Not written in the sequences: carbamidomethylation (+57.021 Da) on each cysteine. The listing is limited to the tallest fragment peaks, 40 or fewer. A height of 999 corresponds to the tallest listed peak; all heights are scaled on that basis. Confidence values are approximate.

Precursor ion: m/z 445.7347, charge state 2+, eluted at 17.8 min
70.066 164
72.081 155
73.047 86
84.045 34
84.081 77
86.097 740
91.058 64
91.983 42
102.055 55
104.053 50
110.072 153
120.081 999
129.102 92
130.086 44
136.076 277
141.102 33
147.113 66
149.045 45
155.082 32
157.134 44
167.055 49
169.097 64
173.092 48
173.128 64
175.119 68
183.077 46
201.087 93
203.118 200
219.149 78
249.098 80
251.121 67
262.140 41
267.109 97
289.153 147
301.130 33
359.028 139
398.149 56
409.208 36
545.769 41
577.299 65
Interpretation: EAIPAFDK
Assignment confidence: secure
Modifications: none; Calculated mass: 889.4545 Da; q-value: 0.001; Precursor neutral mass: 889.455 Da; Order not fixed by the main ion series: E1-A2, P4-A5
Peaks accounted for:
70.066  immonium P
84.045  immonium E-H2O
84.081  immonium K-NH3
86.097  immonium L/I
102.055  a1
120.081  immonium F
129.102  y1-H2O
130.086  y1-NH3
141.102  internal PA-CO
147.113  y1
169.097  internal PA
173.092  a2
183.077  b2-H2O
201.087  b2
262.140  y2
289.153  y5^2+
409.208  y3
577.299  y5

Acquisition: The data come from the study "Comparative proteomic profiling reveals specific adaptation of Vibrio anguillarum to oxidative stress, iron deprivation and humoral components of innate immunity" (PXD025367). organism=Vibrio anguillarum. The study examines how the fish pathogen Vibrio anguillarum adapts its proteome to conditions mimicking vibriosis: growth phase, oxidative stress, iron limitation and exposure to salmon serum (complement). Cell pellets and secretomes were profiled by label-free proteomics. The protease here was trypsin. Tandem mass spectra were obtained on Q Exactive by means of HCD fragmentation.